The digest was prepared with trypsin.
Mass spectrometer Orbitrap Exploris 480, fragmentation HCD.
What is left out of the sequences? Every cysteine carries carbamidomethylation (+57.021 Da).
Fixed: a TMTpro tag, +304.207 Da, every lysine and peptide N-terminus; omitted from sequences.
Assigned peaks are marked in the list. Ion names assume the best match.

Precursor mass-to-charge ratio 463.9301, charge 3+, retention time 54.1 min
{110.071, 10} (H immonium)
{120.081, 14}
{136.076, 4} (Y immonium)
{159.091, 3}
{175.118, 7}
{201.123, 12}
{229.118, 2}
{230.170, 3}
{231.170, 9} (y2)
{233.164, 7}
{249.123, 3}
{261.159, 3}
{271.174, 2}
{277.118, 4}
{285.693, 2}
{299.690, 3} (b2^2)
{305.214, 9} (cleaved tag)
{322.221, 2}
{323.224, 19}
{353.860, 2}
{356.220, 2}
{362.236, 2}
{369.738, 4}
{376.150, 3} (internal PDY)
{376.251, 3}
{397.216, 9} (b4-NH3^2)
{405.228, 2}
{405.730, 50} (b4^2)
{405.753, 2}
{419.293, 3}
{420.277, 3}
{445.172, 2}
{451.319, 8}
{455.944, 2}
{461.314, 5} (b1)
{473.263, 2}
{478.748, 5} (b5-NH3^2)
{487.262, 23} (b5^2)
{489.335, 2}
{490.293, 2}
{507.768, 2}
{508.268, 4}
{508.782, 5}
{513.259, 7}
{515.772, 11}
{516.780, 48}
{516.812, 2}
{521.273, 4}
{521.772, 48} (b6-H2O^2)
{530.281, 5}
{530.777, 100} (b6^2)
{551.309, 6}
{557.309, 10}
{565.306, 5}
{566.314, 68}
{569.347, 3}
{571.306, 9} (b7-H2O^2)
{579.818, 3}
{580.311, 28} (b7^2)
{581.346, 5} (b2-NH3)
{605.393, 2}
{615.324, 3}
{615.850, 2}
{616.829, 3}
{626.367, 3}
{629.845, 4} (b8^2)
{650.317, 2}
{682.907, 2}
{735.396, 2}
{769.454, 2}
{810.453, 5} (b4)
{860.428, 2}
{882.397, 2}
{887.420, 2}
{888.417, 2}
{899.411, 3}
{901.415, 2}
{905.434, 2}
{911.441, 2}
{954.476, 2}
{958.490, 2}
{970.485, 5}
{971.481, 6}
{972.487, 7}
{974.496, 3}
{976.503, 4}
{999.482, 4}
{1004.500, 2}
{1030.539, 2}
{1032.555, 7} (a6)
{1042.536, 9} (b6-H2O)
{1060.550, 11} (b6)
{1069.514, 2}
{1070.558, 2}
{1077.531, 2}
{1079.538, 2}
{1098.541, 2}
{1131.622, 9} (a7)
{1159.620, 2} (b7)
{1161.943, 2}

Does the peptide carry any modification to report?
The answer is no.

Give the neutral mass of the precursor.
From (m/z − 1.00728) × 3 we get 1388.768 Da.

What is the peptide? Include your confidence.
RHPDYSVVL - 99%